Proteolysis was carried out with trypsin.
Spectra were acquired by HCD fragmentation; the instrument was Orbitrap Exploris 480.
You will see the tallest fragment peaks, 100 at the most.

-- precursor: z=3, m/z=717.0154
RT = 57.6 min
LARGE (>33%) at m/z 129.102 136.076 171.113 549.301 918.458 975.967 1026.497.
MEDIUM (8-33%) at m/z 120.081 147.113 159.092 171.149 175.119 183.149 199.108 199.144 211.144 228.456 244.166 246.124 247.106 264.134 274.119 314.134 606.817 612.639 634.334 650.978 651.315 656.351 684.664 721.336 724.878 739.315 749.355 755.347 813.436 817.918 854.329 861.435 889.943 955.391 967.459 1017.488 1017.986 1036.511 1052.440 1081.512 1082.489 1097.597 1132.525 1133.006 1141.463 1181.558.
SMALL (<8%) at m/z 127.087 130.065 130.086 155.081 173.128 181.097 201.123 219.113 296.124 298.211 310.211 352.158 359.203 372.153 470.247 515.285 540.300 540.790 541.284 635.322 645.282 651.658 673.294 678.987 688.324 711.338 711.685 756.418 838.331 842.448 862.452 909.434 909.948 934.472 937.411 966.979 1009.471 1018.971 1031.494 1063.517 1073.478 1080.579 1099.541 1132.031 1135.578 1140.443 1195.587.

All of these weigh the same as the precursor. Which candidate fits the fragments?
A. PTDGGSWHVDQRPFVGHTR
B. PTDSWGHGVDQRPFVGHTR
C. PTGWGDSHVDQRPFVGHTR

It is A, PTDGGSWHVDQRPFVGHTR.

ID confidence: 0.99
Matched peaks: 120.081 [imm(F)]; 159.092 [imm(W)]; 171.113 [a2]; 175.119 [y1]; 181.097 [b2-H2O]; 199.108 [b2]; 246.124 [SW-CO internal]; 274.119 [SW internal]; 296.124 [b3-H2O]; 314.134 [b3]; 470.247 [y4]; 540.300 [y9-H2O 2+]; 540.790 [y9-NH3 2+]; 549.301 [y9 2+]; 606.817 [y10 2+]; 612.639 [y16 3+]; 650.978 [y17 3+]; 651.315 [y17 3+ isotope]; 656.351 [y11 2+]; 684.664 [y18 3+]; 711.338 [prec-NH3 3+]; 724.878 [y12 2+]; 813.436 [y7]; 817.918 [y13 2+]; 861.435 [y14 2+]; 889.943 [y15 2+]; 909.948 [y16-NH3 2+]; 918.458 [y16 2+]; 937.411 [b9]; 967.459 [y17-NH3 2+]; 975.967 [y17 2+]; 1017.488 [y18-H2O 2+]; 1017.986 [y18-NH3 2+]; 1026.497 [y18 2+]; 1052.440 [b10]; 1097.597 [y9]; 1195.587 [y10-NH3]